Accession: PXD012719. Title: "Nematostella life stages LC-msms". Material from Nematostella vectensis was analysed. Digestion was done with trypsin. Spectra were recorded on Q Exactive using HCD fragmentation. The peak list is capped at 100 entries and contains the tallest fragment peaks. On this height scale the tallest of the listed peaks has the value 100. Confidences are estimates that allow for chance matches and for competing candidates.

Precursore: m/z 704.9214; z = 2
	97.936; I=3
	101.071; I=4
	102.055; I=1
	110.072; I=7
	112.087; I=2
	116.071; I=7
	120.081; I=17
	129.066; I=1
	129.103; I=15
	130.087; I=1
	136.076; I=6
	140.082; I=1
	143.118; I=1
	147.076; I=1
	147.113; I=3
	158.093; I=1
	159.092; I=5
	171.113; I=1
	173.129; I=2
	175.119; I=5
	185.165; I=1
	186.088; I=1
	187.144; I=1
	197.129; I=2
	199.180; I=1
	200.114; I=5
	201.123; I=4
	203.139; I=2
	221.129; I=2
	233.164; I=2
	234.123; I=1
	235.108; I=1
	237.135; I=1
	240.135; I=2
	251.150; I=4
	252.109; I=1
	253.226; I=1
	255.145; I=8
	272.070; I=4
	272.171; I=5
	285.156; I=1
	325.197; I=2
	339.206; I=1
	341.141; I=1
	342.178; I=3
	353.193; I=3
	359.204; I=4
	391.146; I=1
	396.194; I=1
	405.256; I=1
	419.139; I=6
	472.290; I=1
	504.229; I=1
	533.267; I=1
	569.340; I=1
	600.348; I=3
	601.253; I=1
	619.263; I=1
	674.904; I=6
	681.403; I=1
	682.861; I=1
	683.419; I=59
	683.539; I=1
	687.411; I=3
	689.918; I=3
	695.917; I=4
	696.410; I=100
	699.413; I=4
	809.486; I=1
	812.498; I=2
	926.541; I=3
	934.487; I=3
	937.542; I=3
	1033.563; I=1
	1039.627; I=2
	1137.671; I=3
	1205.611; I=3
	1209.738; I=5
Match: (carb)-RGILNLVQISPR (90%)
Modifications: carbamylation on the N-terminus
Molecular formula: C61H109N21O17
Cleavages seen: 10 of 11
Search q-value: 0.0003
Protein match: Vitellogenin (NEMVEDRAFT_v1g205229, A7S177)
Protein positions: 205-216
Organism: Nematostella vectensis
Stretches of unproven order: G2-I3
Annotation: 175.119 -> y1, 272.171 -> y2, 359.204 -> y3, 472.290 -> y4, 600.348 -> y5, 699.413 -> y6, 812.498 -> y7, 926.541 -> y8, 1039.627 -> y9, 1209.738 -> y11, 200.114 -> b1, 405.256 -> b7²⁺, 1137.671 -> b10, 569.340 -> b10²⁺, 158.093 -> y1-NH3, 255.145 -> y2-NH3, 342.178 -> y3-NH3, 681.403 -> y6-H2O, 353.193 -> b3-NH3, 695.917 -> p-H2O²⁺, 696.410 -> p-NH3²⁺, 143.118 -> int(GI-CO), 171.113 -> int(GI), 173.129 -> int(IS-CO), 201.123 -> int(IS), 101.071 -> Imm-Q, 112.087 -> Imm-R-NH3